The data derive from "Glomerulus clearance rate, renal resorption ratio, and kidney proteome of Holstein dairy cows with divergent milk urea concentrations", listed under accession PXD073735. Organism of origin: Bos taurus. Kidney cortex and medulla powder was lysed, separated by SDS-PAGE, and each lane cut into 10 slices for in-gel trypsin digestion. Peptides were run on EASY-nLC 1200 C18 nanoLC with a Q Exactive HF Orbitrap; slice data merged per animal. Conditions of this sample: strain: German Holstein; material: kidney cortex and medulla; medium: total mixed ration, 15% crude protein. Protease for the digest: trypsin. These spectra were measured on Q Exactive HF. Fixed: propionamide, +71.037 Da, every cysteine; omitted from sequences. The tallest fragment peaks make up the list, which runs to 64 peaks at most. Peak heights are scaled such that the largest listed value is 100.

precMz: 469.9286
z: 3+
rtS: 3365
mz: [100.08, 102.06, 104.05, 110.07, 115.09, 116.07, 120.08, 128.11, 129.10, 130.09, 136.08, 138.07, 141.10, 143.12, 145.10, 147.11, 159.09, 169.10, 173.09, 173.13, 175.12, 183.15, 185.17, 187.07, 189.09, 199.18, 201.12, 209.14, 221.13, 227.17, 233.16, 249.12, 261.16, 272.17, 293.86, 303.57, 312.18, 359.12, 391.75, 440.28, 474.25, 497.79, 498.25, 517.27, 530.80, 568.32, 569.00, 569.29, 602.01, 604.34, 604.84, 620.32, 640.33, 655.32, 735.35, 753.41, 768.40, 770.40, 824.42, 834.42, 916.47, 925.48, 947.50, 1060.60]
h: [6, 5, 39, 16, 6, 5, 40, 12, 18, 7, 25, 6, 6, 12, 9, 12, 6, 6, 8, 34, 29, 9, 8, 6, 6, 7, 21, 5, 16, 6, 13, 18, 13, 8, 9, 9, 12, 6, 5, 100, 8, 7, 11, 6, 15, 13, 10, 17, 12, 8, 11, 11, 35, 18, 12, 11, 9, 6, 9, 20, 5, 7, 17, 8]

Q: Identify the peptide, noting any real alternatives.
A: VTFLLVDKETDK, 99%

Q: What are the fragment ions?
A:
  147.11 y_1
  620.32 y_5
  735.35 y_6
  834.42 y_7
  947.50 y_8
  474.25 y_8²⁺
  1060.60 y_9
  530.80 y_9²⁺
  604.34 y_10²⁺
  201.12 b_2
  129.10 y_1-H2O
  130.09 y_1-NH3
  173.09 y_3-H2O²⁺
  173.13 a_2
  102.06 E immonium
  120.08 F immonium
  604.84 y_10²⁺ 13C
Probably co-isolated: MGDADYLAAWHR/3 at m/z 469.21, with y_1 175.12, y_2 312.18, y_3 498.25, y_4 569.29, y_5 640.33, y_6 753.41, y_7 916.47